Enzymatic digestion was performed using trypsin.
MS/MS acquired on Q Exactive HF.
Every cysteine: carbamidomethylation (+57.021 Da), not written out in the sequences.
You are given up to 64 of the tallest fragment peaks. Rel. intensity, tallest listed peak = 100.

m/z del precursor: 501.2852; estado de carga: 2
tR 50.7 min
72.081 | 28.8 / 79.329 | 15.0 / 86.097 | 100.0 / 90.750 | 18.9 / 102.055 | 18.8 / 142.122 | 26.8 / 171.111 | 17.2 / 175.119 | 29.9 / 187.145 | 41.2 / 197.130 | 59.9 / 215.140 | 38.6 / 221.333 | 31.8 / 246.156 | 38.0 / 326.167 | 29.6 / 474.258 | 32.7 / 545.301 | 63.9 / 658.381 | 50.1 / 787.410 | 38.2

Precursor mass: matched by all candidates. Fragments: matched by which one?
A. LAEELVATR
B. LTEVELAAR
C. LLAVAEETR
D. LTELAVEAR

The answer is D. Count of matched b and y ions: 1 for A, 4 for B, 1 for C and 6 for D.

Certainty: near certain
Matched peaks: y1 at 175.119; y2 at 246.156; y4 at 474.258; y5 at 545.301; y6 at 658.381; b2 at 215.140; b2-18 at 197.130; b3-18 at 326.167; a2 at 187.145; int(AV) at 171.111; imm(V) at 72.081; imm(L/I) at 86.097; imm(E) at 102.055